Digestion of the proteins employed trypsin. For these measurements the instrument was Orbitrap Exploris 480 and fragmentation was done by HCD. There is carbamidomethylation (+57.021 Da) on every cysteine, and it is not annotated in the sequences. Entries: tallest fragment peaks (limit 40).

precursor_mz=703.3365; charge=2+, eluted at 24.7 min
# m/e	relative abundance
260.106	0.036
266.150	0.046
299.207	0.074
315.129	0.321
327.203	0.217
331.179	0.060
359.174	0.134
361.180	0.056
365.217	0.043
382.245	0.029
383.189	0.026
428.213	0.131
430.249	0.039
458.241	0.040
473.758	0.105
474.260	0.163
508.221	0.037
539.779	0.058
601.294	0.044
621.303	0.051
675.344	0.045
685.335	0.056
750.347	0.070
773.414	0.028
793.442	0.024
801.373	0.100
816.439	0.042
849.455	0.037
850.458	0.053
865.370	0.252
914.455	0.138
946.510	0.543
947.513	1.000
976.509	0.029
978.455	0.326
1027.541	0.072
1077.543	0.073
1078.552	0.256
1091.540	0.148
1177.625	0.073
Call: DAQIIDELM[Oxidation]GER
Confidence in the match: 99%
Formula: C57H96N16O23S
Explained intensity: 34%
Cleavages seen: 7 of 11
Measured neutral mass: 1404.658 Da
Annotation: 361.180 [y3+], 508.221 [y4+], 621.303 [y5+], 750.347 [y6+], 865.370 [y7+], 978.455 [y8+], 1091.540 [y9+], 315.129 [b3+], 428.213 [b4+], 801.373 [y7-CH4SO+], 914.455 [y8-CH4SO+], 1027.541 [y9-CH4SO+], 601.294 [y10-H2O++]
Another precursor seems to contribute: GAVVMPGYVNIGAR, charge 2, m/z 702.38; its peaks: 327.203 [b4+], 458.241 [b5+], 849.455 [y8+], 946.510 [y9+], 1077.543 [y10+]